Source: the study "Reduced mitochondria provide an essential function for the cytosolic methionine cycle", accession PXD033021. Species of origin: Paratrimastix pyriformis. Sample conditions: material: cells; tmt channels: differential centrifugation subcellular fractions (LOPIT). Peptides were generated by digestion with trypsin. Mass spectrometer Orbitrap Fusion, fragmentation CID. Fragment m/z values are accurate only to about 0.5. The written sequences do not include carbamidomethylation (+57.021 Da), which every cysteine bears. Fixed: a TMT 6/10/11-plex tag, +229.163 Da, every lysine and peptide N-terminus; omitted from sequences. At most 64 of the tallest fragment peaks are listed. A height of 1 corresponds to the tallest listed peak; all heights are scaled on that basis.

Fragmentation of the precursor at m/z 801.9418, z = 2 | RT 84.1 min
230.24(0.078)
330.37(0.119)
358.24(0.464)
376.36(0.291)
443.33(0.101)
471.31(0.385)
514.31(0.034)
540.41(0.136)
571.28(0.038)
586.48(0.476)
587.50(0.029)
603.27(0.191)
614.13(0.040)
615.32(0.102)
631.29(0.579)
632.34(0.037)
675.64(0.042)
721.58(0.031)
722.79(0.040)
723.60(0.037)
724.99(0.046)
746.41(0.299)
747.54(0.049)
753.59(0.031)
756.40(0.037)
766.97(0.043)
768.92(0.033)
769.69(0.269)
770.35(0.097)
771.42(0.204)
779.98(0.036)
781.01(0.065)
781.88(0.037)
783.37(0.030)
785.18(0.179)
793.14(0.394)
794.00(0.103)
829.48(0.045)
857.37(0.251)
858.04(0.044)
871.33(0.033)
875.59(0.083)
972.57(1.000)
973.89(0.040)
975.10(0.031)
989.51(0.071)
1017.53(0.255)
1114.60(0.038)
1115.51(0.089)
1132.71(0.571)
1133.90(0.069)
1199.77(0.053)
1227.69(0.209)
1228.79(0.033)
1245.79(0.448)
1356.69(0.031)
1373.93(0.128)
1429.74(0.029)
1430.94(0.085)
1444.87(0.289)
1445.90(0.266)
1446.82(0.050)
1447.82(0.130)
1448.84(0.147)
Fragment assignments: 376.36 (y1) | 586.48 (y3) | 746.41 (y4) | 875.59 (y5) | 972.57 (y6) | 1132.71 (y7) | 1245.79 (y8) | 358.24 (b1) | 471.31 (b2) | 631.29 (b3) | 857.37 (b5) | 1017.53 (b6) | 1227.69 (b8) | 1115.51 (y7-NH3) | 330.37 (a1) | 443.33 (a2) | 603.27 (a3) | 829.48 (a5) | 989.51 (a6) | 793.14 (parent-H2O^2) | 587.50 (y3 isotope) | 632.34 (b3 isotope) | 747.54 (y4 isotope) | 1133.90 (y7 isotope) | 1228.79 (b8 isotope)
Candidate sequences:
* QICPECPLK: confident
Monoisotopic mass: 1601.8675 Da; Error: +1.0 ppm; Share of listed intensity explained: 67%